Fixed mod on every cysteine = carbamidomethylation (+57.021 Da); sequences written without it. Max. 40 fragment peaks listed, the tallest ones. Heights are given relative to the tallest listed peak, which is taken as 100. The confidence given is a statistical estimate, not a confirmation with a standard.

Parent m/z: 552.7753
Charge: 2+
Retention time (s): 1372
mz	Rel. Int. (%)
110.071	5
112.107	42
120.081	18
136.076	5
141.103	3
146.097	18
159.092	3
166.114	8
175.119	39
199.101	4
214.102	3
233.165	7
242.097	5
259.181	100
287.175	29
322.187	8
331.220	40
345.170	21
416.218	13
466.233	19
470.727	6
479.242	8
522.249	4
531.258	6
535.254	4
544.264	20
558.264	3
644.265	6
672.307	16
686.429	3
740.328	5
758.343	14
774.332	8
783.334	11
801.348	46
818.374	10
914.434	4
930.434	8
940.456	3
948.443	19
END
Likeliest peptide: [Delta:H(2)C(2)]-FLENEDRR
Certainty: good
Modifications: an acetaldehyde adduct on the N-terminus
Theoretical neutral mass: 1103.5360 Da
Error: +0.1 ppm
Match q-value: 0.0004
From protein: Alpha-1-antitrypsin (SERPINA1, P01009)
Location: 299-306
Fragment matches: 120.081 imm. F, 146.097 a1, 175.119 y1, 259.181 a2, 287.175 b2, 331.220 y2, 345.170 y5++, 416.218 b3, 466.233 y7++, 544.264 p-NH3++, 558.264 y4-NH3, 672.307 y5-NH3, 774.332 b6, 801.348 y6-NH3, 818.374 y6, 914.434 y7-NH3, 930.434 b7

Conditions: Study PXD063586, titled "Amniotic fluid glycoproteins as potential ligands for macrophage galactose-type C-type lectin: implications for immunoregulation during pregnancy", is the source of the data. Organism(s): Homo sapiens. Experimental condition: material: amniotic fluid. Enzyme: trypsin. MS used: Orbitrap Exploris 480.